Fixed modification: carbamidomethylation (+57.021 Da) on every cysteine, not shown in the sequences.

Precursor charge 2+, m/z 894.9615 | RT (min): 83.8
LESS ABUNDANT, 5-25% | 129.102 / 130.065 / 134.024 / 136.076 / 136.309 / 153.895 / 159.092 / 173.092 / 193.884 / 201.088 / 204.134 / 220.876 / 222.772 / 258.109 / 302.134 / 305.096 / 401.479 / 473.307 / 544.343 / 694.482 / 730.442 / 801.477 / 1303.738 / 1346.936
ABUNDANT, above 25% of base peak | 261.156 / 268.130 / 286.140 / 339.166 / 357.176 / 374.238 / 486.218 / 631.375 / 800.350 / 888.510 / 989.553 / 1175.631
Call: [Formyl]-GVTAEQWTSAVSAVIGGK
Posterior probability: 90%
Modified residues: formylation on the N-terminus
Theoretical neutral mass: 1787.9054 Da
Precursor error: +1.7 ppm
Intensity explained: 87%
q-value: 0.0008
Source protein: Alanine--tRNA ligase (ALA1, A0A8S8ZG11)
Protein positions: 1047-1064
Protein's organism: Sordaria macrospora
Explained peaks: y1-H2O 129.102, immonium W 159.092, int TA 173.092, int AE 201.088, y2 204.134, int EQ 258.109, y3 261.156, b3-H2O 268.130, b3 286.140, int TAE 302.134, b4-H2O 339.166, b4 357.176, y4 374.238, y5 473.307, b5 486.218, y6 544.343, y7 631.375, y8 730.442, b7 800.350, y9 801.477, y10 888.510, y11 989.553, y12 1175.631

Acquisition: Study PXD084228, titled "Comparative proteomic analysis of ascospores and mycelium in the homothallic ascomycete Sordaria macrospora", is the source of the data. The sample comes from Sordaria macrospora. Recorded for this sample: genotype: wild type; medium: SWG medium. Digest: trypsin. The instrument in this experiment was Q Exactive HF; ions were fragmented by HCD.